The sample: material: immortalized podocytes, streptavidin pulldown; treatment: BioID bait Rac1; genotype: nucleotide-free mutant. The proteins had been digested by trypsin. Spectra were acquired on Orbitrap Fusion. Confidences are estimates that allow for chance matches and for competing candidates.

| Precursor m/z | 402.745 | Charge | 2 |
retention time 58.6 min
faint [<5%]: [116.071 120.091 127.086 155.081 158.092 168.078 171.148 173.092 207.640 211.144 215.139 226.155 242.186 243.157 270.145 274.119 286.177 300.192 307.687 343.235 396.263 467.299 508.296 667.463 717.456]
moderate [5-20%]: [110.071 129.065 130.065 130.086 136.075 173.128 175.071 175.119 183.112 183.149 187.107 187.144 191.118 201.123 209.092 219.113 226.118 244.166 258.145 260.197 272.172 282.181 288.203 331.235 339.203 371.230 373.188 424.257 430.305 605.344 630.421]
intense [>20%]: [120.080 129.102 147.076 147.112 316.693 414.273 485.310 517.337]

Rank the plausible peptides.
SSLSVALK
Posterior probability: 0.99
Competing matches: none

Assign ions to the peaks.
[(129.102, "y1-H2O"), (130.086, "y1-NH3"), (147.076, "a2"), (147.112, "y1"), (175.071, "b2"), (242.186, "y2-H2O"), (258.145, "internal SVA"), (260.197, "y2"), (270.145, "b3-H2O"), (282.181, "internal LSV-H2O"), (300.192, "internal LSV"), (331.235, "y3"), (371.230, "internal LSVA"), (430.305, "y4"), (517.337, "y5"), (630.421, "y6"), (717.456, "y7")]

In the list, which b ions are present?
b2.